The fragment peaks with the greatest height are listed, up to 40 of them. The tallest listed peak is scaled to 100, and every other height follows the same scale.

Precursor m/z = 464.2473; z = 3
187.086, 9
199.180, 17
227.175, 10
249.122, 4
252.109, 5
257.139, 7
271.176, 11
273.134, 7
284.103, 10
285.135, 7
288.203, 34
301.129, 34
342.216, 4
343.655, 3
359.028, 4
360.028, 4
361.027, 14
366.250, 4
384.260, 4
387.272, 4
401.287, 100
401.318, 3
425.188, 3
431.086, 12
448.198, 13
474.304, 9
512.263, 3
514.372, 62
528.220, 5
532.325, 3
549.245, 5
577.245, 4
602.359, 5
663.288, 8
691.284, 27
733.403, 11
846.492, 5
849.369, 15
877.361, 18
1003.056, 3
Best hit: YHFEGGWLLIR - 0.99
Calculated mass: 1389.7194 Da | Precursor error: +0.5 ppm | Intensity explained: 76% | Backbone bonds with an ion: 7 of 10 | Source protein: Phosphoglucomutase/phosphomannomutase family protein (CT0279, Q8KFP3) | Neutral mass: 1389.720 Da
Explained peaks: 288.203 [y2 +IR] | 401.287 [y3 +L] | 514.372 [y4 +L] | 301.129 [b2 +YH] | 448.198 [b3 +F] | 577.245 [b4 +E] | 691.284 [b6 +GG] | 877.361 [b7 +W] | 271.176 [y2-17] | 384.260 [y3-17] | 342.216 [y5-17^2+] | 273.134 [a2] | 549.245 [a4] | 663.288 [a6] | 849.369 [a7] | 199.180 [internal LL-28] | 227.175 [internal LL] | 257.139 [internal HF-28] | 285.135 [internal HF]
Likely co-fragmented peptide: FFNHLMQSIVR (3+, m/z 464.58): 387.272 [y3] | 474.304 [y4] | 602.359 [y5] | 733.403 [y6] | 846.492 [y7]

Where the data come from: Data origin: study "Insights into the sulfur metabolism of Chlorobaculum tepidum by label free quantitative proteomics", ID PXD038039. The biological material was derived from Chlorobaculum tepidum TLS. Sample details: material: whole cell lysate; time: 20 hours post incubation. For digestion, trypsin was used. The fragments were produced by HCD.